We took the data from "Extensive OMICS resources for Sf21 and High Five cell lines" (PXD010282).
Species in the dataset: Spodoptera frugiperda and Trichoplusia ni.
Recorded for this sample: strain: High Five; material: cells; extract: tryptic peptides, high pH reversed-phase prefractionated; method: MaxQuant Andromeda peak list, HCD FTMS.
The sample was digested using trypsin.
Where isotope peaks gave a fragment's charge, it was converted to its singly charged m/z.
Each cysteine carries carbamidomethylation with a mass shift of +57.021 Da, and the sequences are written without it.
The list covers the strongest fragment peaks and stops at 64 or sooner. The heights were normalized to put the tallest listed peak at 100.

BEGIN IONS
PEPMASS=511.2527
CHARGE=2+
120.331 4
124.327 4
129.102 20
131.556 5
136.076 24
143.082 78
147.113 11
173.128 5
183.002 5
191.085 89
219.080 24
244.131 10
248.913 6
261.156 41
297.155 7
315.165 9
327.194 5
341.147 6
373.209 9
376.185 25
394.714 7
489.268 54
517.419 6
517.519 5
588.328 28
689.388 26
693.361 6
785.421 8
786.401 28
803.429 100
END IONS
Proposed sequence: SMNTVLDNK 99%
Elemental formula: C41H72N12O16S; Calculated monoisotopic mass: 1020.4910 Da; Precursor mass error: -0.1 ppm; Matched intensity: 73%; Cleavages seen: 7 of 8; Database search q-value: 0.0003; Protein match: Sorting nexin-29-like (LOC113504556, A0A7E5WPR7); Organism: Trichoplusia ni
Peak assignments: 129.102 is y(1)-H2O+ | 147.113 is y(1)+ | 191.085 is a(2)+ | 219.080 is b(2)+ | 244.131 is y(2)-NH3+ | 261.156 is y(2)+ | 297.155 is int. NTV-H2O | 315.165 is int. NTV | 376.185 is y(3)+ | 489.268 is y(4)+ | 588.328 is y(5)+ | 689.388 is y(6)+ | 785.421 is y(7)-H2O+ | 786.401 is y(7)-NH3+ | 803.429 is y(7)+